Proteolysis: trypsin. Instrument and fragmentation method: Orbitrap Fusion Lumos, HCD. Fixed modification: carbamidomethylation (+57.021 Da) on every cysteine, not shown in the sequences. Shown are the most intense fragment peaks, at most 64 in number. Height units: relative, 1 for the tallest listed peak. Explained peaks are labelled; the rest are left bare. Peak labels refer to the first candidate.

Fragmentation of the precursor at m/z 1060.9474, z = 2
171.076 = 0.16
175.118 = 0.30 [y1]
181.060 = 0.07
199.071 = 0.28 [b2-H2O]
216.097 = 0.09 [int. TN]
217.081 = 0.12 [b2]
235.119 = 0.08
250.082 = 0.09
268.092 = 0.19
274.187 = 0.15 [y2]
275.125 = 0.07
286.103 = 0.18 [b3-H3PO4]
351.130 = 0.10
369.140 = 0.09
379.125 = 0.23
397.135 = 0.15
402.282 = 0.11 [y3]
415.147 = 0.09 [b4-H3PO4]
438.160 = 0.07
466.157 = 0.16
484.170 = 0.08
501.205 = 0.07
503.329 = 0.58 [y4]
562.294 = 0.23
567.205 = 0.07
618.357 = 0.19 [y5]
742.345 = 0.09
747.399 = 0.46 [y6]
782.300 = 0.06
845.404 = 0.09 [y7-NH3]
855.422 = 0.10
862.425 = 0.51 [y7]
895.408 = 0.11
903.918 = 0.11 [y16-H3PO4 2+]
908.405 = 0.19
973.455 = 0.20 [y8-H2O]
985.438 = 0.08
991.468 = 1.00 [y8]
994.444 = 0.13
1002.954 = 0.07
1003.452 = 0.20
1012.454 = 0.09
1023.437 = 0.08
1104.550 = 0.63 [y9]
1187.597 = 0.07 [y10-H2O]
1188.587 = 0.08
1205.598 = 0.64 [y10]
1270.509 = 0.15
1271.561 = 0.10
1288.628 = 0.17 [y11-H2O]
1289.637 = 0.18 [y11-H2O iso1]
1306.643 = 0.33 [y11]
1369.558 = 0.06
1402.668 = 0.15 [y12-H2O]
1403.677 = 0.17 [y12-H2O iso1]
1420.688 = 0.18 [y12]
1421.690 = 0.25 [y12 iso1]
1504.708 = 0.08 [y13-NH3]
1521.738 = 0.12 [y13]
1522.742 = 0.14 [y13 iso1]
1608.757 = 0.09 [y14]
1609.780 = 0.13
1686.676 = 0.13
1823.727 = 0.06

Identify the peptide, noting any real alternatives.
ESS[+79.9663]ESTNTTIEDEDTKVR
Estimated confidence: fairly high, 90%
Runners-up: ESSES[+79.9663]TNTTIEDEDTKVR, very low, 5%
The site of the modification is ambiguous.

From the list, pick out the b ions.
b2.